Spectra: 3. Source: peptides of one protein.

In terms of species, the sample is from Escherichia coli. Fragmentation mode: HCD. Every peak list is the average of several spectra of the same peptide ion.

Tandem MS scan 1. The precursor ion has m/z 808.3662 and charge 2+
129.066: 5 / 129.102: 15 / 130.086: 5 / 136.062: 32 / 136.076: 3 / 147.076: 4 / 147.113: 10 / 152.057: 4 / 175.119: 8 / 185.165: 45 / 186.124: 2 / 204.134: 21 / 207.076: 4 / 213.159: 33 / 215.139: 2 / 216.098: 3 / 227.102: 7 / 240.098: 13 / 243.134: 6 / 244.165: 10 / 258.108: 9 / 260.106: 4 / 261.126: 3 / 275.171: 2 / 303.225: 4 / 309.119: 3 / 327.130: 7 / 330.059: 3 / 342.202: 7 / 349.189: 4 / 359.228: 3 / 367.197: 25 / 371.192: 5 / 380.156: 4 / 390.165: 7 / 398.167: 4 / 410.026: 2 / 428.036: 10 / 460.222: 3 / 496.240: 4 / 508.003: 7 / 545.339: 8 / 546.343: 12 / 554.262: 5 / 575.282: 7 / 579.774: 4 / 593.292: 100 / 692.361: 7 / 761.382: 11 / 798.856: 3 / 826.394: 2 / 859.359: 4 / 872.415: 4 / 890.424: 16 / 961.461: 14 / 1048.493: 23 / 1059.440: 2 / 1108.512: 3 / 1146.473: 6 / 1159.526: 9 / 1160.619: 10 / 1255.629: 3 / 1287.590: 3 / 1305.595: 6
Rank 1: VLEQSAES[Phospho]VPEYGK [99%]
Peak labels: y5 at 593.292 | a2 at 185.165 | b2 at 213.159 | y3 at 367.197 | y10-98 at 1048.493 | y2 at 204.134 | y8-98 at 890.424 | y1-18 at 129.102 | y9-98 at 961.461 | int EQ-18 at 240.098 | y7-98 at 761.382 | y1 at 147.113 | int EQ at 258.108 | b3 at 342.202 | y6 at 692.361 | int PE at 227.102 | int PEY at 390.165 | y5-18 at 575.282 | int LE at 243.134 | y12-98 at 1305.595 | y10 at 1146.473 | y1-17 at 130.086 | int LEQ at 371.192 | y3-18 at 349.189 | y4 at 496.240 | y7 at 859.359 | imm. Y at 136.076 | int QS at 216.098 | y9 at 1059.440 | int LE-28 at 215.139 | y2-18 at 186.124 | b8-98 at 826.394

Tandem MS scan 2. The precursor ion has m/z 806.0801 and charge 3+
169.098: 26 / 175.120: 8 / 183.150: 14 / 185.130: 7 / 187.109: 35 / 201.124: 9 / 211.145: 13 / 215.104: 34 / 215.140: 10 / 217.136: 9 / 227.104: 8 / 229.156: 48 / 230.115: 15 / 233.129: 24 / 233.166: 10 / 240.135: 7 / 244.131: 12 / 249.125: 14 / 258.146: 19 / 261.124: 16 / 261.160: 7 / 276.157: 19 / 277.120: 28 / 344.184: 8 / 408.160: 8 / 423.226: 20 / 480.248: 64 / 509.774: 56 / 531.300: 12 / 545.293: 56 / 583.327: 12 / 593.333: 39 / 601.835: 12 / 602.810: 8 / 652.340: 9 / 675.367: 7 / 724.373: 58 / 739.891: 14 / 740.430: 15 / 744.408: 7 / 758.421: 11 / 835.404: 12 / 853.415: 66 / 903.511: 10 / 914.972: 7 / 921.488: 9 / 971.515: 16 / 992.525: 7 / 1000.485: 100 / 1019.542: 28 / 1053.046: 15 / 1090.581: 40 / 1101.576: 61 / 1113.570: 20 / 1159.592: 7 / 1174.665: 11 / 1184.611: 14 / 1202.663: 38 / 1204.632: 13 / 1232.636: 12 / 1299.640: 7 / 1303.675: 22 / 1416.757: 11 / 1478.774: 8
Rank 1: VDPYLRPLYDALFEMLGFEK [99%]
Peak labels: y8 at 1000.485 | y7 at 853.415 | y4 at 480.248 | y18(2+) at 1101.576 | y6 at 724.373 | y5 at 593.333 | a2 at 187.109 | b2 at 215.104 | int FE at 277.120 | int PY-28 at 233.129 | b11 at 1303.675 | y9 at 1113.570 | y3 at 423.226 | y2 at 276.157 | y2-18 at 258.146 | y16(2+) at 971.515 | int PY at 261.124 | y17(2+) at 1053.046 | int FE-28 at 249.125 | int PL-28 at 183.150 | y10 at 1184.611 | a10 at 1204.632 | int PL at 211.145 | y7-18 at 835.404 | b10 at 1232.636 | b12 at 1416.757 | int LF-28 at 233.166 | b11(2+) at 652.340 | int FEM at 408.160 | y11 at 1299.640 | int AL at 185.130 | b6 at 744.408 | y15(2+) at 914.972 | int LF at 261.160

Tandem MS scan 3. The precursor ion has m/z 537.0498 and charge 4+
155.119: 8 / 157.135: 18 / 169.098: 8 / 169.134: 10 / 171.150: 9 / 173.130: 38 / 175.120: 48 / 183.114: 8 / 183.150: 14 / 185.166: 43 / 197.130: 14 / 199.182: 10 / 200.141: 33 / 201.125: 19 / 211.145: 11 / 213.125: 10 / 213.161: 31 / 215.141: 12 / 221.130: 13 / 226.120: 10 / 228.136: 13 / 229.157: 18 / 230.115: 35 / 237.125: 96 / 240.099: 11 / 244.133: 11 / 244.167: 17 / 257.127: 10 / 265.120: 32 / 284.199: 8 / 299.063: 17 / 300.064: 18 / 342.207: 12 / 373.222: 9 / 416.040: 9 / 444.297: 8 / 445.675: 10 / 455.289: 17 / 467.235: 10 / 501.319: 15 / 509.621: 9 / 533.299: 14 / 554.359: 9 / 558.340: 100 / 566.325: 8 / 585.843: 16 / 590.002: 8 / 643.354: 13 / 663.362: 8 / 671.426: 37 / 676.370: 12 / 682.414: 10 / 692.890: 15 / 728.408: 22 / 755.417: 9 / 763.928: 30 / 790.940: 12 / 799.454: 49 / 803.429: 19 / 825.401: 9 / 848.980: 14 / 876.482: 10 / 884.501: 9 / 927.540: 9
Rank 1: TYLAVAAAVDALERQEIRR [99%]
Peak labels: a2 at 237.125 | y14(2+) at 799.454 | y1 at 175.120 | b2 at 265.120 | y13(2+) at 763.928 | y12(2+) at 728.408 | y9(2+) at 585.843 | y11(2+) at 692.890 | y15(2+) at 848.980 | y14(3+) at 533.299 | y10(2+) at 643.354 | y5-18(2+) at 342.207 | y14-17(2+) at 790.940 | y16(2+) at 884.501 | y13(3+) at 509.621 | y13-17(2+) at 755.417 | y15(3+) at 566.325 | y16(3+) at 590.002 | int LAV at 284.199

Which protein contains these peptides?
PhoH-like protein (ybeZ, P0A9K3).

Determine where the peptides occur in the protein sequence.
VLEQSAESVPEYGK (94-107), TYLAVAAAVDALERQEIRR (149-167), VDPYLRPLYDALFEMLGFEK (192-211).

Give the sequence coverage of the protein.
53 of 346 amino acid residues (15%).